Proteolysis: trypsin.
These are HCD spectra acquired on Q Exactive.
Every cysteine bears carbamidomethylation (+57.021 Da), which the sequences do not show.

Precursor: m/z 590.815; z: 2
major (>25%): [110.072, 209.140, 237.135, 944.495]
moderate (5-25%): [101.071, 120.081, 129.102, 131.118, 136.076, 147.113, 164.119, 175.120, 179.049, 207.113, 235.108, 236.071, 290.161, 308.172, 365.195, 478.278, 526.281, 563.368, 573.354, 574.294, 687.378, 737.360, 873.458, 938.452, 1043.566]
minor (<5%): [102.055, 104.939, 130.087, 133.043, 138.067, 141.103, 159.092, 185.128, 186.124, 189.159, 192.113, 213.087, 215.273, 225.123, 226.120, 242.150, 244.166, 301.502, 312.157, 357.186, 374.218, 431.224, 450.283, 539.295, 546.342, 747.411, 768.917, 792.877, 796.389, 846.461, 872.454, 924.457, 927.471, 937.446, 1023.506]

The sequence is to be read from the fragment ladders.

The precursor is at m/z 590.815, its charge is 2+, and its neutral mass is 1179.615 Da.

y ions in order from the C-terminus, measured from water plus a proton (19.018):
y1 175.120: +156.102 = R
y3 374.218: +199.098 = a gap that could be A + Q
y5 574.294: +200.076 = a gap that could be A + E
y6 687.378: +113.084 = L/I
y7 873.458: +186.080 = W
y8 944.495: +71.037 = A
y9 1043.566: +99.071 = V
Going from the last y ion to the whole peptide (MH+): 137.06 = H

b ions in order from the N-terminus, measured from a proton (1.007):
b2 237.135: +236.128 = a gap that could be H + V
b3 308.172: +71.037 = A

From these steps alone: HVAWL[200.076][199.098]R. L stands for leucine or isoleucine, which have the same mass.

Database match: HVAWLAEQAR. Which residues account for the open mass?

The gap of 200.076 is AE, calculated 200.080.
The gap of 199.098 is QA, calculated 199.096.
The whole peptide comes to 1179.615 Da, against 1179.615 measured.

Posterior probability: 99%
Fragment assignments:
mz,ion
944.495,y8
209.140,a2
110.072,H immonium
237.135,b2
873.458,y7
1043.566,y9
290.161,b3-H2O
308.172,b3
687.378,y6
574.294,y5
101.071,Q immonium
175.120,y1
102.055,E immonium
374.218,y3
927.471,y8-NH3
159.092,W immonium
357.186,y3-NH3
185.128,int(LA)